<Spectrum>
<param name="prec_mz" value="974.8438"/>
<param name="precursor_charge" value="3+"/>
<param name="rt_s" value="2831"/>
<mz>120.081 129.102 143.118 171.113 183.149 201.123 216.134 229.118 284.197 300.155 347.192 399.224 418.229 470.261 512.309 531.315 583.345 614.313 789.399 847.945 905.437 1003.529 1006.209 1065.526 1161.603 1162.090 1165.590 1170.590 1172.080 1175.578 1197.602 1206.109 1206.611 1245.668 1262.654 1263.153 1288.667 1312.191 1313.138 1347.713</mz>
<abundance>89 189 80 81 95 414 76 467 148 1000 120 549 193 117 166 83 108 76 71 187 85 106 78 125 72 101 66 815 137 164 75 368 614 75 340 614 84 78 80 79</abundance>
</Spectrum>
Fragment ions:
ion	m/z
y1-H2O	129.102
AV-CO internal	143.118
AV internal	171.113
a2	201.123
b2	229.118
IAV internal	284.197
b3	300.155
y3	347.192
b4	399.224
y4	418.229
b5	512.309
y5	531.315
b6	583.345
y7	789.399
y9	1003.529
y19++	1065.526
y21++	1170.590
y11	1175.578
y22-NH3++	1197.602
y22++	1206.109
y22++ isotope	1206.611
y23++	1262.654
y23++ isotope	1263.153
y12	1288.667
y24++	1312.191
y25++	1347.713
Best hit: DIAVLAPIGLDHQQYLGDTLEEIAAEK, confident, 99%
Modifications: none | Elemental formula: C130H208N32O44 | Precursor mass error: +2.5 ppm | Bonds covered: 13 of 26 | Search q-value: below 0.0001 | From protein: Dihydrofolate synthase/folylpolyglutamate synthase (Amuc_0918, B2UQL5) | Protein positions: 154-180 | Measured neutral mass: 2921.510 Da

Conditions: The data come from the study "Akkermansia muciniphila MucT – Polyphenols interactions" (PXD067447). The sample derives from Akkermansia muciniphila ATCC BAA-835. The sample: strain: MucT (ATCC BAA-835); material: cells; medium: basal medium; treatment: vehicle control; time: 21 h. Protein digestion was performed with trypsin. Note that the data were acquired on Orbitrap Exploris 480 with HCD fragmentation.